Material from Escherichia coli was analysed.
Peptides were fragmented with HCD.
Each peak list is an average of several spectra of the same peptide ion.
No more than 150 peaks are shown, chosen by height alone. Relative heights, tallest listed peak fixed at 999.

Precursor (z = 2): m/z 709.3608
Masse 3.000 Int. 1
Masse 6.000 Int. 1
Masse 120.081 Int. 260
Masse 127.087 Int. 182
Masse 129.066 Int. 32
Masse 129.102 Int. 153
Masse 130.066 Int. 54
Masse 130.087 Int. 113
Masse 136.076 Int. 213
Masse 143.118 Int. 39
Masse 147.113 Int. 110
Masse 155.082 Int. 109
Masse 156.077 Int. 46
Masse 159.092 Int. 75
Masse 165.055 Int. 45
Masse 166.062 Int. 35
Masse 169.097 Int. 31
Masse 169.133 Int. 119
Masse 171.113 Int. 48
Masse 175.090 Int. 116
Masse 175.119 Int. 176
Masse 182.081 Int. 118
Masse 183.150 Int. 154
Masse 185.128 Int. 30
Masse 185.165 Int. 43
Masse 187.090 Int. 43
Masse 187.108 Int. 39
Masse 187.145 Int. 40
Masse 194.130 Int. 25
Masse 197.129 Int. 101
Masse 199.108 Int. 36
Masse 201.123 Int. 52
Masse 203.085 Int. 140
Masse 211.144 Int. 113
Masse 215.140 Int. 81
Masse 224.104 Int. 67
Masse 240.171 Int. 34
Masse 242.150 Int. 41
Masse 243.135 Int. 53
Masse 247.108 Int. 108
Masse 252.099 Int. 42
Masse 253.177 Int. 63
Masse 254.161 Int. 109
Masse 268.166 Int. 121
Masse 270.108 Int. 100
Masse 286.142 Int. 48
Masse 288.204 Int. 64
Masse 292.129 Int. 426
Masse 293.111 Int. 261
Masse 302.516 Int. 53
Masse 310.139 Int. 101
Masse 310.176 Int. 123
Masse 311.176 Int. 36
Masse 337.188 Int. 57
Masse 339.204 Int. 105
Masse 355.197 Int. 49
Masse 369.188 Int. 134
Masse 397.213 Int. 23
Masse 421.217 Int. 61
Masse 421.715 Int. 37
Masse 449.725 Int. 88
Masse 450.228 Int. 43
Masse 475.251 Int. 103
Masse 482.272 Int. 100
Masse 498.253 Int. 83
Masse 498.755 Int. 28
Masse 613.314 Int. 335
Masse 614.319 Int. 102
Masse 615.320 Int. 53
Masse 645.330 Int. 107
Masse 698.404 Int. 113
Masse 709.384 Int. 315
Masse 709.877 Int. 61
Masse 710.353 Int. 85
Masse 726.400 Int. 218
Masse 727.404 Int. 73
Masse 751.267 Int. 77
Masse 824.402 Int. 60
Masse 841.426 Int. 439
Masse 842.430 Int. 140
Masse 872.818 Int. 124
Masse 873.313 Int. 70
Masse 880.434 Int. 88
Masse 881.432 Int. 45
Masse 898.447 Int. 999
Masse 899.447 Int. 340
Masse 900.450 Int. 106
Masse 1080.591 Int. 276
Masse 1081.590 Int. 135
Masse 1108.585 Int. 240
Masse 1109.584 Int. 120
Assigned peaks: 182.081: y1 | 310.139: y2 | 254.161: b2 | 369.188: b3 | 482.272: b4 | 613.314: b5 | 726.400: b6 | 841.426: b7 | 421.217: b7++ | 898.447: b8 | 449.725: b8++ | 498.253: b9++ | 1108.585: b10 | 292.129: y2-H2O | 293.111: y2-NH3 | 824.402: b7-NH3 | 880.434: b8-H2O | 698.404: a6 | 1080.591: a10 | 127.087: GP-CO internal | 155.082: GP internal | 183.150: PL-CO internal | 211.144: PL internal | 242.150: LQ internal | 268.166: GPL internal | 270.108: DGP internal | 286.142: IDG internal | 339.204: PLQ internal | 136.076: immonium Y | 421.715: b7++ isotope | 450.228: b8++ isotope | 498.755: b9++ isotope | 614.319: b5 isotope | 615.320: b5 2nd isotope | 727.404: b6 isotope | 842.430: b7 isotope | 881.432: b8-H2O isotope | 899.447: b8 isotope | 900.450: b8 2nd isotope | 1081.590: a10 isotope | 1109.584: b10 isotope
Ranking:
1) RPDLMIDGPLQY (very high)
PTMs: none; Theoretical neutral mass: 1416.7071 Da; Matched intensity: 64%; Organism: Escherichia coli; Residues whose order the peaks leave open: R1-P2